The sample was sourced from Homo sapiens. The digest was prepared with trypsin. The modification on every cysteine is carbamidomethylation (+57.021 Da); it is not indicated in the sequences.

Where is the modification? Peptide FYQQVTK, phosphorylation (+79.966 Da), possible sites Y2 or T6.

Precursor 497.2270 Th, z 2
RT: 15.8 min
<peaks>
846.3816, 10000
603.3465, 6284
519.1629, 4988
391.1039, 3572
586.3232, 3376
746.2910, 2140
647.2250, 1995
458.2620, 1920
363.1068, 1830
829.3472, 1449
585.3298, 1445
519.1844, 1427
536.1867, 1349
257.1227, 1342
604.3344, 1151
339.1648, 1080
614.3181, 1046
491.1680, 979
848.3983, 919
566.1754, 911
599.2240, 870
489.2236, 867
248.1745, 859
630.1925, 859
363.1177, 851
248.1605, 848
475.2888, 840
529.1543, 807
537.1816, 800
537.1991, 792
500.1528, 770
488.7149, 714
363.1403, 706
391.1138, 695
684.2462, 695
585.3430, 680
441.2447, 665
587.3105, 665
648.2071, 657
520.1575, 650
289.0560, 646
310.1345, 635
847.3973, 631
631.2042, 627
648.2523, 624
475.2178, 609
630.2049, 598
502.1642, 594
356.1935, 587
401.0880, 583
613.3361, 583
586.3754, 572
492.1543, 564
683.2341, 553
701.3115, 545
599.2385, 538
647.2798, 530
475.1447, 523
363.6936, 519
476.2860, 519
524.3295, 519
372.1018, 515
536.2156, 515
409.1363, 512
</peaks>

The modification is placed on Y2, which gives FY[Phospho]QQVTK. Putting the modification on Y2 matches b2 at 391.1039, b3 at 519.1629 and y5 at 603.3465; putting it on T6 does not.

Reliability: very high
Explained peaks: 248.1605 (y2); 475.2888 (y4); 603.3465 (y5); 846.3816 (y6); 391.1039 (b2); 519.1629 (b3); 647.2250 (b4); 746.2910 (b5); 458.2620 (y4-NH3); 585.3298 (y5-H2O); 586.3232 (y5-NH3); 829.3472 (y6-NH3); 630.1925 (b4-NH3); 363.1068 (a2); 491.1680 (a3); 488.7149 (prec-NH3++); 257.1227 (int(QQ)); 356.1935 (int(QQV)); 500.1528 (int(Y[Phospho]QQ)); 599.2240 (int(Y[Phospho]QQV))